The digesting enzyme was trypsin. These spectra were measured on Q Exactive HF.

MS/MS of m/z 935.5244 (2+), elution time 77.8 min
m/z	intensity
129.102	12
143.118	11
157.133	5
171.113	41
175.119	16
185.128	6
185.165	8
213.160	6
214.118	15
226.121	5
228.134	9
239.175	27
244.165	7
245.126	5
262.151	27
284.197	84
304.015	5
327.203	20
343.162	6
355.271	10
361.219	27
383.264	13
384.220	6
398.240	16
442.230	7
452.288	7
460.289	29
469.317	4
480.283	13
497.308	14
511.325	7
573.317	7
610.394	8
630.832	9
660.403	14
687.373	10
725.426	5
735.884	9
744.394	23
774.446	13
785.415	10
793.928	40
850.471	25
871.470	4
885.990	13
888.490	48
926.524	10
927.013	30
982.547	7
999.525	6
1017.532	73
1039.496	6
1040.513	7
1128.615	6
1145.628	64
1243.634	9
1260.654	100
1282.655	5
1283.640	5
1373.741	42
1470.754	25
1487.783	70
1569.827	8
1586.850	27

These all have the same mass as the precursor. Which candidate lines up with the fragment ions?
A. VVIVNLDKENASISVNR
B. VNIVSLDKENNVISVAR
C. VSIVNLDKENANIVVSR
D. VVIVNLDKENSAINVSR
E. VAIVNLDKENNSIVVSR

Best fit: E
The b and y ions that match come to 2 for A, 4 for B, 5 for C, 4 for D and 26 for E.

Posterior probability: 99%
Labelled peaks: 175.119 is y1 | 262.151 is y2 | 361.219 is y3 | 460.289 is y4 | 660.403 is y6 | 774.446 is y7 | 888.490 is y8 | 1017.532 is y9 | 1145.628 is y10 | 573.317 is y10(2+) | 1260.654 is y11 | 630.832 is y11(2+) | 1373.741 is y12 | 687.373 is y12(2+) | 1487.783 is y13 | 744.394 is y13(2+) | 1586.850 is y14 | 793.928 is y14(2+) | 850.471 is y15(2+) | 885.990 is y16(2+) | 171.113 is b2 | 284.197 is b3 | 383.264 is b4 | 497.308 is b5 | 610.394 is b6 | 725.426 is b7 | 245.126 is y2-17 | 871.470 is y8-17 | 999.525 is y9-18 | 1243.634 is y11-17 | 1470.754 is y13-17 | 735.884 is y13-17(2+) | 1569.827 is y14-17 | 785.415 is y14-17(2+) | 480.283 is b5-17 | 143.118 is a2 | 355.271 is a4 | 926.524 is parent-18(2+) | 927.013 is parent-17(2+) | 157.133 is internal-AI-28 | 185.128 is internal-AI | 185.165 is internal-IV-28 | 213.160 is internal-IV | 214.118 is internal-VN | 228.134 is internal-NL | 327.203 is internal-IVN | 343.162 is internal-NLD | 398.240 is internal-AIVN | 442.230 is internal-VNLD